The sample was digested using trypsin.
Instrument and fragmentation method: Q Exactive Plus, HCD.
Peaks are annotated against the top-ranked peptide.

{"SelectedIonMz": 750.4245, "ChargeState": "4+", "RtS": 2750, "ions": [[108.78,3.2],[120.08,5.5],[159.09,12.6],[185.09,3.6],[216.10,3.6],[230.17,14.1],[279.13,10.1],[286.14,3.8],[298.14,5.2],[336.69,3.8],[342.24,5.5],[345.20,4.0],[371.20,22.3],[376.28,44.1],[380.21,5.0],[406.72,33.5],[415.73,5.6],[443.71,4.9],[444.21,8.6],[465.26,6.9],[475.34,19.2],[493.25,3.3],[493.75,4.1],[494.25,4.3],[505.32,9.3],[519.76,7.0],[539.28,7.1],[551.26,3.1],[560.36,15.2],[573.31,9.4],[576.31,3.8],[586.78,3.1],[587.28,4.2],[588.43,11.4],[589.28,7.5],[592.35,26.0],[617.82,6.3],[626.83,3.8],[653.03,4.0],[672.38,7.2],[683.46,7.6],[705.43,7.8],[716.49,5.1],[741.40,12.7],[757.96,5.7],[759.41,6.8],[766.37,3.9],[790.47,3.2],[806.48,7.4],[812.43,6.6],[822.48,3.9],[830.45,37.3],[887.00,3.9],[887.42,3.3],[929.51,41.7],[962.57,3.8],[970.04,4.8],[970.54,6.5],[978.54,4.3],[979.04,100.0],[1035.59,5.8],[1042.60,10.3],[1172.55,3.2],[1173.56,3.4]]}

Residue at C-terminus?
Residue: lysine (K).

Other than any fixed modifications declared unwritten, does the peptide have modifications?
Yes. Modification entry: a TMT 6/10/11-plex tag on the N-terminus and a TMT 6/10/11-plex tag on K23.

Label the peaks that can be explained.
y1 +K[+229.1629] (376.28), y2 +E (505.32), y3 +S (592.35), y4 +I (705.43), y5 +T (806.48), y11++ (757.96), y12++ +E (822.48), y13++ +E (887.00), y15++ +PS (979.04), y15+++ (653.03), y16++ +I (1035.59), b1 +[+229.1629]-D (345.20), b3 +EV (573.31), b4 +V (672.38), b5 +S (759.41), b6 +A (830.45), b7 +V (929.51), b8 +I (1042.60), y15-H2O++ (970.04), y15-NH3++ (970.54), b5-H2O (741.40), b6-H2O (812.43), internal PS (185.09), intact tag (230.17)

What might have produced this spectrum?
1. [+229.1629]-DEVVSAVIPSEETRPQILTISEK[+229.1629] (0.99)

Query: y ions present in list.
y1, y2, y3, y4, y5, y11, y12, y13, y15 and y16.

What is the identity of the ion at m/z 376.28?
At m/z 376.28 the ion is y1, which denotes the last residue (K), charge 1+.